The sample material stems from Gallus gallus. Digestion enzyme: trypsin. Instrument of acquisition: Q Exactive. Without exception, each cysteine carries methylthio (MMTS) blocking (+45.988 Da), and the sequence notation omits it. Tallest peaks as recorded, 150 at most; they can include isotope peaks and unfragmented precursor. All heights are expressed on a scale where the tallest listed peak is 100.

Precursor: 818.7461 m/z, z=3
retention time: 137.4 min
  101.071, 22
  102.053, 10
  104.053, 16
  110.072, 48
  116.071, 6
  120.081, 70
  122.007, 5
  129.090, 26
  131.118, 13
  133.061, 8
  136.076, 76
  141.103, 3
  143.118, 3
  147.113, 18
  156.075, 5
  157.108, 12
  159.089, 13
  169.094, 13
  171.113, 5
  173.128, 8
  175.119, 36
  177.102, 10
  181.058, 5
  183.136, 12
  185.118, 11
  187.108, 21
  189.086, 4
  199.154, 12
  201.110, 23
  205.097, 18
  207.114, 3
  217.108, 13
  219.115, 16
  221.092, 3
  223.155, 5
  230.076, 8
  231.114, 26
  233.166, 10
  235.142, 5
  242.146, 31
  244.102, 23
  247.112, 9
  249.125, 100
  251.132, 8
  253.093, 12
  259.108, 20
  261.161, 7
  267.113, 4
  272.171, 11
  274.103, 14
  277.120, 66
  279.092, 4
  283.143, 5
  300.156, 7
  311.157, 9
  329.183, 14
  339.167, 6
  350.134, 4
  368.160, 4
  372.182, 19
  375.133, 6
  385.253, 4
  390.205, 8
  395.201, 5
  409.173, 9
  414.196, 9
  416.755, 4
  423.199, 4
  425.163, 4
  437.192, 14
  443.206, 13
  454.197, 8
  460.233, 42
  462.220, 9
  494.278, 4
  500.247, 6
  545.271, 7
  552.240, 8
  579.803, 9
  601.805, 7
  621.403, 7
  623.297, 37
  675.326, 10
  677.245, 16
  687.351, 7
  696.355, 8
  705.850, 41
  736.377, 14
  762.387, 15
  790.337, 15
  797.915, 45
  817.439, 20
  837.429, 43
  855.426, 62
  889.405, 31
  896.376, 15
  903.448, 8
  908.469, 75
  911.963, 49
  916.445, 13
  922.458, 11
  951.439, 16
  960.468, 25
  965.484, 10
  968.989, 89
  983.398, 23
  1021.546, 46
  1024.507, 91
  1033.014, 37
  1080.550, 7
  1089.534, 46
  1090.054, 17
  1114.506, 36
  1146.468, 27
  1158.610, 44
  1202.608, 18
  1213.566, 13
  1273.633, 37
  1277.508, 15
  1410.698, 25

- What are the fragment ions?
  175.119 is y1 +R | 460.233 is y4 +PGM | 623.297 is y5 +Y | 736.377 is y6 +I | 837.429 is y7 +T | 908.469 is y8 +A | 1021.546 is y9 +L | 1158.610 is y10 +H | 579.803 is y10^2 | 1273.633 is y11 +D | 1410.698 is y12 +H | 705.850 is y12^2 | 762.387 is y13^2 +L | 797.915 is y14^2 +A | 855.426 is y15^2 +D | 911.963 is y16^2 +L | 968.989 is y17^2 +N | 1033.014 is y18^2 +Q | 277.120 is b2 +EF | 390.205 is b3 +L | 157.108 is y1-H2O | 443.206 is y4-NH3 | 903.448 is y16-NH3^2 | 960.468 is y17-NH3^2 | 1024.507 is y18-NH3^2 | 1080.550 is y19-H2O^2 | 259.108 is b2-H2O | 500.247 is b4-H2O | 249.125 is a2 | 233.166 is int(FL-CO) | 253.093 is int(HD) | 261.161 is int(FL) | 300.156 is int(LDA) | 414.196 is int(NLDA) | 101.071 is Imm-Q | 104.053 is Imm-M | 110.072 is Imm-H | 120.081 is Imm-F | 136.076 is Imm-Y

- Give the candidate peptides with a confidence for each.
  #1 EFLQNLDALHDHLATIYPGMR	near certain

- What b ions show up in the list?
  b2 and b3.